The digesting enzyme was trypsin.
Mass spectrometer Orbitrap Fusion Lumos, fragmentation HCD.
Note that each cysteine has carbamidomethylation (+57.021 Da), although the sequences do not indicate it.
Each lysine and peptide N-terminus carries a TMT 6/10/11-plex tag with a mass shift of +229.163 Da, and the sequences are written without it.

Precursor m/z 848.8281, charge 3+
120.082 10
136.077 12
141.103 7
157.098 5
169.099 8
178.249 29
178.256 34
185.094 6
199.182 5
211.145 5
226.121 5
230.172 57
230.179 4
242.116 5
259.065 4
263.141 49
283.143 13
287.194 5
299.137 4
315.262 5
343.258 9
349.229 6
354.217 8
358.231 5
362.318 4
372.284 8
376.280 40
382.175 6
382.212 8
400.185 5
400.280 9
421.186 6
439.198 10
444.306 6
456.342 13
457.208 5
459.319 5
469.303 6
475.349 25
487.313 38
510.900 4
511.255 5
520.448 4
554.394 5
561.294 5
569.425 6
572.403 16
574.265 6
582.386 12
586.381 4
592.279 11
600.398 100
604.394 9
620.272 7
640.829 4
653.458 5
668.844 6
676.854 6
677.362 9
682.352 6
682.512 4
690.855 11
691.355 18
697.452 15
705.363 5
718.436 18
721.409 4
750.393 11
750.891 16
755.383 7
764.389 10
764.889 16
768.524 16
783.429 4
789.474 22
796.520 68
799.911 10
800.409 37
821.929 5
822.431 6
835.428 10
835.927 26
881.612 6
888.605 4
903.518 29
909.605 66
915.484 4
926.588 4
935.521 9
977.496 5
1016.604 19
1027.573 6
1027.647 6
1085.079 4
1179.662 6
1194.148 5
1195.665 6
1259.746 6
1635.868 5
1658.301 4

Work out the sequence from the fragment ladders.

Precursor: m/z 848.8281; charge: 3+; neutral mass: 2543.462 Da.

y-ion ladder, read starting at the C-terminus, from H2O plus a proton (19.018):
y1 376.280: +357.262 = K(+229.16)
y2 475.349: +99.069 = V
y3 604.394: +129.045 = E
y4 718.436: +114.042 = N
y5 789.474: +71.038 = A
y6 903.518: +114.044 = N
y7 1016.604: +113.086 = L/I
y8 1179.662: +163.058 = Y
y(n) 1635.868: +456.206 = a gap (residues unknown)
Intact peptide (MH+) less the final y ion: 908.60 = a gap (residues unknown)

b series, reading in from the N-terminus, initial value a proton (1.007):
b1 287.194: +286.187 = G with the terminal +229.16
b2 400.280: +113.086 = L/I
b3 487.313: +87.033 = S
b4 600.398: +113.085 = L/I
b5 697.452: +97.054 = P
b6 796.520: +99.068 = V
b7 909.605: +113.085 = L/I

So far the sequence reads GLSLPVL[gap 456.206]YLNANEVK, with masses in place of the unread parts. Any L could be I.

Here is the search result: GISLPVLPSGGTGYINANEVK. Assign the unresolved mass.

PSGGTG accounts for the 456.206 gap (calc. 456.197).
The whole peptide comes to 2543.436 Da, against 2543.462 measured.

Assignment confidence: 99%
Peak assignments:
376.280 y1
475.349 y2
604.394 y3
718.436 y4
789.474 y5
903.518 y6
1016.604 y7
1179.662 y8
1635.868 y14
287.194 b1
400.280 b2
487.313 b3
600.398 b4
697.452 b5
796.520 b6
909.605 b7
586.381 y3-H2O
469.303 b3-H2O
582.386 b4-H2O
372.284 a2
459.319 a3
572.403 a4
768.524 a6
881.612 a7
157.098 PS-CO internal
185.094 PS internal
211.145 LP internal
242.116 PSG internal
299.137 PSGG internal
400.185 PSGGT internal
457.208 PSGGTG internal
136.077 Y immonium
230.172 whole tag